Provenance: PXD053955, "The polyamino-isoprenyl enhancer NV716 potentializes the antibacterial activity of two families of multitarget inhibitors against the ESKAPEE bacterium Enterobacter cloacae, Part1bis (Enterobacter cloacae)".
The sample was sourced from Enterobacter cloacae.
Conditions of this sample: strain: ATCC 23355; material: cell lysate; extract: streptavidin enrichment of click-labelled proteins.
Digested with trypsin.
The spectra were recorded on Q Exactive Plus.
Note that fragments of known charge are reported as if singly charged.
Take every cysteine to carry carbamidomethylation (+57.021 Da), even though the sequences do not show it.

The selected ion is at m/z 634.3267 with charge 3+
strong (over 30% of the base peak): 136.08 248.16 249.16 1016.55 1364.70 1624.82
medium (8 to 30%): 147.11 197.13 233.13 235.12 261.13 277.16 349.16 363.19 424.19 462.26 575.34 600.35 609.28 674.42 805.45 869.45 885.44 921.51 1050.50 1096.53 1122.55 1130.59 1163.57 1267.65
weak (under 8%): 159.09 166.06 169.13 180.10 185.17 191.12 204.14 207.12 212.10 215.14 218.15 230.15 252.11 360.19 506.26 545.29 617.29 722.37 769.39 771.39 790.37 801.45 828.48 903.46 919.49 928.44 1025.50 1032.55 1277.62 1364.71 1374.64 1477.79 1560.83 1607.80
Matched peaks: {"imm(Y)": 136.08, "a2": 249.16, "y9": 1016.55, "y2": 248.16, "y12": 1364.70, "y14": 1624.82, "y5": 575.34, "y11": 1267.65, "y10": 1130.59, "b3": 424.19, "internal PH": 235.12, "y4": 462.26, "b2": 277.16, "y3": 363.19, "internal PHN": 349.16, "y1": 147.11, "y7": 805.45, "b7": 885.44, "b9": 1096.53, "b10-CH4SO": 1163.57, "internal LM(+15.99)-CO": 233.13, "internal LM(+15.99)": 261.13, "y2-H2O": 230.15, "y13": 1477.79, "y14-NH3": 1607.80, "internal HN": 252.11, "internal PH-CO": 207.12, "y8": 919.49, "b3-CH4SO": 360.19, "internal NP": 212.10, "y14-CH4SO": 1560.83, "b6": 771.39}
Match: YLM(+15.99)LPHNPNMVIVDTK
Conf.: 0.99
Next best: none close
Calculated mass: 1899.9587 Da; Share of listed intensity explained: 75%; Backbone bonds with an ion: 13 of 15; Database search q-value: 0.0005; Observed mass: 1899.958 Da; Stretches of unproven order: Y1-L2, M10-V11